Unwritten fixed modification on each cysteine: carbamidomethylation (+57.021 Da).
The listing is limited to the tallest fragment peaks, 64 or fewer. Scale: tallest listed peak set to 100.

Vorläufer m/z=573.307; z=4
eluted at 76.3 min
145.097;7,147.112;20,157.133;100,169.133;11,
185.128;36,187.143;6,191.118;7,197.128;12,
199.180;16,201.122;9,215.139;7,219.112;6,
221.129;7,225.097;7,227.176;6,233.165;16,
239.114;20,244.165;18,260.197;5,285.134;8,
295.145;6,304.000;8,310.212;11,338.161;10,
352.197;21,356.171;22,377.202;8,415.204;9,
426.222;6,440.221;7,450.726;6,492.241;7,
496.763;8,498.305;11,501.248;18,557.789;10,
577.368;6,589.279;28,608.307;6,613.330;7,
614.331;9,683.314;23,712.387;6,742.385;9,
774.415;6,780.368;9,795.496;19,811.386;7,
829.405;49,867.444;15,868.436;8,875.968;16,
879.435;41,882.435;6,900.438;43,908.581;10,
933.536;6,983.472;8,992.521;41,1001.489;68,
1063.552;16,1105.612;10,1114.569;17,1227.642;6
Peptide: ALAFHPTEPVLITASEDHTLK
Confidence: 99%
Theoretical neutral mass: 2289.2005 Da; Matched intensity: 67%; Cleavages seen: 13 of 20; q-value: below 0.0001; Source protein: Striatin (STRN, A0A3Q1MGW7); Protein positions: 497-517; Species: Bos taurus; Precursor neutral mass: 2289.199 Da; Order not shown by the fragments: A1-L2, A3-H5, P6-E8, P9-V10, H18-T19
Peak assignments:
- y1, 147.112
- a2, 157.133
- PV-CO internal, 169.133
- b2, 185.128
- IT-CO internal, 187.143
- AF-CO internal, 191.118
- PV internal, 197.128
- LI-CO internal, 199.180
- IT internal, 215.139
- AF internal, 219.112
- LI internal, 227.176
- HT internal, 239.114
- y2, 260.197
- FH internal, 285.134
- PVL internal, 310.212
- HTL internal, 352.197
- AFH internal, 356.171
- y7 2+, 415.204
- y8 2+, 450.726
- y9-H2O 2+, 492.241
- y4, 498.305
- y9 2+, 501.248
- y10 2+, 557.789
- y5, 613.330
- y11 2+, 614.331
- y13 2+, 712.387
- y6, 742.385
- y7-H2O, 811.386
- y7, 829.405
- b8, 867.444
- y16 2+, 875.968
- y8-H2O, 882.435
- y8, 900.438
- y9-H2O, 983.472
- y9, 1001.489
- b10, 1063.552
- y10, 1114.569
- y11, 1227.642

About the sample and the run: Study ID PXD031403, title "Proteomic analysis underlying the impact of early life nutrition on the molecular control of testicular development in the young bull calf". The sample was taken from Bos taurus. Sample details: material: testes parenchyma. Protein digestion was performed with trypsin. Mass spectrometer Q Exactive, fragmentation HCD.